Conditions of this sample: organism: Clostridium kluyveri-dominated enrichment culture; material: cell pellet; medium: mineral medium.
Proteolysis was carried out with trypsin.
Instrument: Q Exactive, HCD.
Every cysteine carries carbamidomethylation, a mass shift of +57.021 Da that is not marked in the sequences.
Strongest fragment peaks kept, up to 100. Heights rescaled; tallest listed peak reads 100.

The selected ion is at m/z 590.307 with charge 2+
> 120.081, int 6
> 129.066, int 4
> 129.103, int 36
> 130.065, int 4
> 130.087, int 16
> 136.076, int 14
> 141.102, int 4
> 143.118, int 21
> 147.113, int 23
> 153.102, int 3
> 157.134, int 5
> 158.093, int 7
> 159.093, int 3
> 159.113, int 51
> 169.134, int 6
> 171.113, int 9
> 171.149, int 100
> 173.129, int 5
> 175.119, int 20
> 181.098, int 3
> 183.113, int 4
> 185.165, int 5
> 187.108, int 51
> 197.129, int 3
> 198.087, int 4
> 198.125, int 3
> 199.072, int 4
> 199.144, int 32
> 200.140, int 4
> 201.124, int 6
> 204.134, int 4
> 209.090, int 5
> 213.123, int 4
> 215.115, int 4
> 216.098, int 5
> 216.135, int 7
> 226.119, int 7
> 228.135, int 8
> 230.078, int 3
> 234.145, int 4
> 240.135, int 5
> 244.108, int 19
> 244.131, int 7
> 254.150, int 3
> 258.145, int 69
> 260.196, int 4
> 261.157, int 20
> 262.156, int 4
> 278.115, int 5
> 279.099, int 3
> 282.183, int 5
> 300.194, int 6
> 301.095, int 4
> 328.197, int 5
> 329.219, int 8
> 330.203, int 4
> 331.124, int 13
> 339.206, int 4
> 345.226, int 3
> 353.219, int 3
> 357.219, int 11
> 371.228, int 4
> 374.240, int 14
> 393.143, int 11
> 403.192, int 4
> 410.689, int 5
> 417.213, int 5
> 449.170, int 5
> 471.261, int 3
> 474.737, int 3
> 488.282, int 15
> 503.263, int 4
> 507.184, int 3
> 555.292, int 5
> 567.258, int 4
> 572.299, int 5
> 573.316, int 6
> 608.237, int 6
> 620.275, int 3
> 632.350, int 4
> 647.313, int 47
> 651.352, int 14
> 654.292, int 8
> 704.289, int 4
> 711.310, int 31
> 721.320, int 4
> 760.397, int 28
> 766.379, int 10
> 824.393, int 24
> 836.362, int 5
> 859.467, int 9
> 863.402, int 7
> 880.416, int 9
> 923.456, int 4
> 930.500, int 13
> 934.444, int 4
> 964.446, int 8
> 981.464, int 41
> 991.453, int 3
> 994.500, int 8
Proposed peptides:
1. VVTNDYNLNK 0.90
Molecular formula: C51H82N14O18
Calculated mass: 1178.5932 Da
Matched intensity: 37%
Backbone bonds with an ion: 8 of 9
Ions assigned: 129.10 = y1-18, 130.09 = y1-17, 136.08 = immonium Y, 147.11 = y1, 171.15 = a2, 199.14 = b2, 244.13 = y2-17, 261.16 = y2, 282.18 = b3-18, 300.19 = b3, 331.12 = int(TND), 357.22 = y3-17, 374.24 = y3, 393.14 = int(NDY), 471.26 = y4-17, 488.28 = y4, 507.18 = int(NDYN), 651.35 = y5, 766.38 = y6, 880.42 = y7, 964.45 = y8-17, 981.46 = y8